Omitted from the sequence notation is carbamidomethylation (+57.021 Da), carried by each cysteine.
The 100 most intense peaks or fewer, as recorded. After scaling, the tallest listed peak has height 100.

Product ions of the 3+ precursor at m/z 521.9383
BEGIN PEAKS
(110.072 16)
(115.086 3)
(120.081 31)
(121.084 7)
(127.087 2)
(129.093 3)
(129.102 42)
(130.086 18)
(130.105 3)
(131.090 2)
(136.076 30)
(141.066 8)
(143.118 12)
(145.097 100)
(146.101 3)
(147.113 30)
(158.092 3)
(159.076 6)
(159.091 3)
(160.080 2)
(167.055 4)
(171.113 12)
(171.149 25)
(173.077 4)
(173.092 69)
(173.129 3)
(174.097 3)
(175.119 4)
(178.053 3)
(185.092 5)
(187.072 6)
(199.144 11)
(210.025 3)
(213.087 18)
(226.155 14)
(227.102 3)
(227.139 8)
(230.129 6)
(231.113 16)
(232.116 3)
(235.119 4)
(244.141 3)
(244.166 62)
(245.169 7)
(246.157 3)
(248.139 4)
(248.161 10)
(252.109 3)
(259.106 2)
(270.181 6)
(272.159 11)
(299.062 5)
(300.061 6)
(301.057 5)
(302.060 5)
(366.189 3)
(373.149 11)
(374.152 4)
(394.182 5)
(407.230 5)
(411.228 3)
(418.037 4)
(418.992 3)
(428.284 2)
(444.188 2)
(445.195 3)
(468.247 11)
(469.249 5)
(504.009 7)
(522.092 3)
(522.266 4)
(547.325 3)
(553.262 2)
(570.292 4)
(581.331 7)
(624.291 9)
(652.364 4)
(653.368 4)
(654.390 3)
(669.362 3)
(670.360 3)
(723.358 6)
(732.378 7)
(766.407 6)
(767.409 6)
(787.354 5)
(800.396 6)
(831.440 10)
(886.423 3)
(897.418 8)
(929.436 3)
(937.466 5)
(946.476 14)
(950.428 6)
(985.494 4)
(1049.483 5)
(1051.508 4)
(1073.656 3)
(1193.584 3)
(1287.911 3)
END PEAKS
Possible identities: {"TAVVAANHMVYYPK": "99%"}
Modifications: none
Molecular formula: C72H110N18O19S
Monoisotopic mass: 1562.7915 Da
Mass error: +1.0 ppm
Bond coverage: 11 of 13
Neutral mass: 1562.793 Da
Stretches of unproven order: T1-A2
Ions assigned:
  110.072 imm. H
  129.102 y1-H2O
  130.086 y1-NH3
  130.105 y1-H2O isotope
  131.090 y1-NH3 isotope
  136.076 imm. Y
  143.118 internal AV-CO
  145.097 a2
  146.101 a2 isotope
  147.113 y1
  171.113 internal AV
  171.149 internal VV-CO
  173.092 b2
  174.097 b2 isotope
  199.144 internal VV
  226.155 y2-H2O
  227.139 y2-NH3
  244.166 y2
  245.169 y2 isotope
  252.109 internal NH
  270.181 internal AVV
  272.159 b3
  394.182 internal MVY
  407.230 y3
  553.262 y4-NH3
  570.292 y4
  669.362 y5
  723.358 y13-NH3++
  800.396 y6
  937.466 y7
  1051.508 y8
  1193.584 y10

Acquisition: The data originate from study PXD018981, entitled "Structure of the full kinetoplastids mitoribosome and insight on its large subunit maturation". Organisms in this study: Leishmania tarentolae and Trypanosoma cruzi cruzi. Cleavage enzyme: trypsin. Instrument of acquisition: Q Exactive.